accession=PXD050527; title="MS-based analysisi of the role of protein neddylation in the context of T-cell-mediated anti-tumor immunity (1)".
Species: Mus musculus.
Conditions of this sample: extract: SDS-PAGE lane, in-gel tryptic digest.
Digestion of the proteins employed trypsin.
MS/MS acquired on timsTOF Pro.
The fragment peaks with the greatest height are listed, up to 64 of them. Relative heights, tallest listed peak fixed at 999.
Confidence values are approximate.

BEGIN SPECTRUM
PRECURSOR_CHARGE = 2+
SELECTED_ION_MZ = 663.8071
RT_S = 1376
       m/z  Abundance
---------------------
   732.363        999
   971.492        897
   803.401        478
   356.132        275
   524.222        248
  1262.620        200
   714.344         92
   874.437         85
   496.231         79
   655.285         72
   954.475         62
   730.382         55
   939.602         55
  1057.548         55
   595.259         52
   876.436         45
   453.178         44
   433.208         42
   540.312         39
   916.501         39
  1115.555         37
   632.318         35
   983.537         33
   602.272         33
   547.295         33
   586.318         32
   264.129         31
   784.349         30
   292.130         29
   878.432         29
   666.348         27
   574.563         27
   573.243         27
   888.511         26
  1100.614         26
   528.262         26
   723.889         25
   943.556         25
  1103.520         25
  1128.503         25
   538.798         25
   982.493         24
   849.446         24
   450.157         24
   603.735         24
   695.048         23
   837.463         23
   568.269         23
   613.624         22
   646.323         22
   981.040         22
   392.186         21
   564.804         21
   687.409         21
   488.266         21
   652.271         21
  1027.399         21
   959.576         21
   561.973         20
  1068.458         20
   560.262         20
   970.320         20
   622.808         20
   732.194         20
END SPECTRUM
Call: [Gln->pyro-Glu]-QPM[Oxidation]PAAGELEER
ID confidence: 0.99
Alternative assignments: none
Calculated mass: 1325.5922 Da; Species: Mus musculus; Order not shown by the fragments: Q1-M3, E8-L9, E10-R12
Fragment matches: 433.21 is y3; 732.36 is y6; 803.40 is y7; 874.44 is y8; 971.49 is y9; 356.13 is b3; 453.18 is b4; 524.22 is b5; 595.26 is b6; 652.27 is b7; 714.34 is y6-H2O; 954.48 is y9-NH3; 292.13 is b3-CH4SO; 496.23 is a5; 655.29 is p-NH3(2+)